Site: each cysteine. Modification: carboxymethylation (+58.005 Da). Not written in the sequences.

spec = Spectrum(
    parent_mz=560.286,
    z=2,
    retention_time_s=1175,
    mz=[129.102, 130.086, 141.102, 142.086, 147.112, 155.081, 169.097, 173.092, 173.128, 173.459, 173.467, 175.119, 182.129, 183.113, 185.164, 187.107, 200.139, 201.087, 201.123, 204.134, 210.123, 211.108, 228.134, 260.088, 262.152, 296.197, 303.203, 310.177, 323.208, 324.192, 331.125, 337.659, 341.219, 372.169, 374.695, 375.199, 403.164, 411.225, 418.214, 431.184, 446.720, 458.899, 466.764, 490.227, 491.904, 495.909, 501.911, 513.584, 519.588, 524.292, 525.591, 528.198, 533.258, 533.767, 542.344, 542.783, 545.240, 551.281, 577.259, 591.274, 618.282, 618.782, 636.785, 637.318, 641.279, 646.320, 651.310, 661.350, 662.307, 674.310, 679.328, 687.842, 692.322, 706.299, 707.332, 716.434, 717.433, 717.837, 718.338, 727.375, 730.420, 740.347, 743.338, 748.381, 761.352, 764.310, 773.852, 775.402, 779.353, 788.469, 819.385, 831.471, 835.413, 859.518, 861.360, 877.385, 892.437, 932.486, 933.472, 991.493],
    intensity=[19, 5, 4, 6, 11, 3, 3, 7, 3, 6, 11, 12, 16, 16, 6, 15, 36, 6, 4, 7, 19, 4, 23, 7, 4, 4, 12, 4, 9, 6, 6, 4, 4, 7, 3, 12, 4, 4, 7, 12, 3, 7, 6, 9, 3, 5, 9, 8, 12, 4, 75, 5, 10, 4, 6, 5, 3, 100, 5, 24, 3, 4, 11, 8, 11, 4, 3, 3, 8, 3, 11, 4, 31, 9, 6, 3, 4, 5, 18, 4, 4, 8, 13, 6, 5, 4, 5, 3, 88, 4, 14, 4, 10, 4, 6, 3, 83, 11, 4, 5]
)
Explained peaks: [(173.092, "int. AE-CO"), (173.128, "int. IS-CO"), (175.119, "y1+"), (183.113, "int. IS-H2O"), (200.139, "a2+"), (201.087, "int. AE"), (201.123, "int. IS"), (210.123, "b2-H2O+"), (211.108, "b2-NH3+"), (228.134, "b2+"), (323.208, "b3-H2O+"), (324.192, "b3-NH3+"), (337.659, "y6-H2O++"), (341.219, "b3+"), (375.199, "y3+"), (411.225, "b4-NH3+"), (446.720, "y8++"), (490.227, "y4+"), (551.281, "prec-H2O++"), (591.274, "y5+"), (674.310, "y6-H2O+"), (692.322, "y6+"), (779.353, "y7+"), (892.437, "y8+")]
Candidate: QVISTTDAER
Posterior probability: 99%
Calculated mass: 1118.5568 Da | Observed mass: 1118.557 Da | Order taken from the database: Q1-V2, A8-E9

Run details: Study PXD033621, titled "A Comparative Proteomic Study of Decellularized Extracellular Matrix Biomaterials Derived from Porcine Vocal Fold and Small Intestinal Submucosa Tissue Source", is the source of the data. The biological material was derived from Sus scrofa. Protein cleavage by trypsin. The spectra were recorded on Orbitrap Fusion.